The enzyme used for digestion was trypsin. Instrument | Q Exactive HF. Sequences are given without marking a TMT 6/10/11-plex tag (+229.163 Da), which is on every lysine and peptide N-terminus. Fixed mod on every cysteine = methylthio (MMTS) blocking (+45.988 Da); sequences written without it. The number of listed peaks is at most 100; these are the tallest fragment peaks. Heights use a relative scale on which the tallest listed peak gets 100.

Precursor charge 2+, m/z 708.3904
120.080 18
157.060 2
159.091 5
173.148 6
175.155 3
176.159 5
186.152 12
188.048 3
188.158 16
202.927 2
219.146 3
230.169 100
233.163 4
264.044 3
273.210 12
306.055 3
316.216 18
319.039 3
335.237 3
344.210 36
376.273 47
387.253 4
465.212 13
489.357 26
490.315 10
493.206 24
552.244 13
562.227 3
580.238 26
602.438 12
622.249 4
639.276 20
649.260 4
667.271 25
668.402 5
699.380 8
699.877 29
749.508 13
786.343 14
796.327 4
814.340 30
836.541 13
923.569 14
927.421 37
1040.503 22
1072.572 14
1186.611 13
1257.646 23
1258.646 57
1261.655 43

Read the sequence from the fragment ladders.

Precursor neutral mass is 1414.766 Da (m/z 708.3904, charge state 2+).

y series (read from the C-terminus; start 19.018, water plus a proton):
y1 376.273: +357.255 = K(+229.16)
y2 489.357: +113.084 = L/I
y3 602.438: +113.081 = L/I
y4 749.508: +147.070 = F
y5 836.541: +87.033 = S
y6 923.569: +87.028 = S
y7 1072.572: +149.003 = C(+45.99)
From the end of the y ladder to the whole peptide (MH+): 343.20 = N with the terminal +229.16

With a proton (1.007) as the starting point, the b ladder from the N-terminus reads:
b1 344.210: +343.203 = N with the terminal +229.16
b2 493.206: +148.996 = C(+45.99)
b3 580.238: +87.032 = S
b4 667.271: +87.033 = S
b5 814.340: +147.069 = F
b6 927.421: +113.081 = L/I
b7 1040.503: +113.082 = L/I
Gap between the last b ion and the whole peptide (MH+, less water): 357.26 = K(+229.16)

NCSSFLIK, calculated mass 1414.772 Da, is the peptide that was matched. The mass differences alone cannot distinguish L from I.

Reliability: confident, 99%
Labelled peaks: 120.080 (immonium F), 230.169 (tag ion), 316.216 (a1), 344.210 (b1), 376.273 (y1), 465.212 (a2), 489.357 (y2), 493.206 (b2), 552.244 (a3), 562.227 (b3-H2O), 580.238 (b3), 602.438 (y3), 639.276 (a4), 649.260 (b4-H2O), 667.271 (b4), 699.380 (prec-H2O 2+), 699.877 (prec-NH3 2+), 749.508 (y4), 786.343 (a5), 796.327 (b5-H2O), 814.340 (b5), 836.541 (y5), 923.569 (y6), 927.421 (b6), 1040.503 (b7), 1072.572 (y7)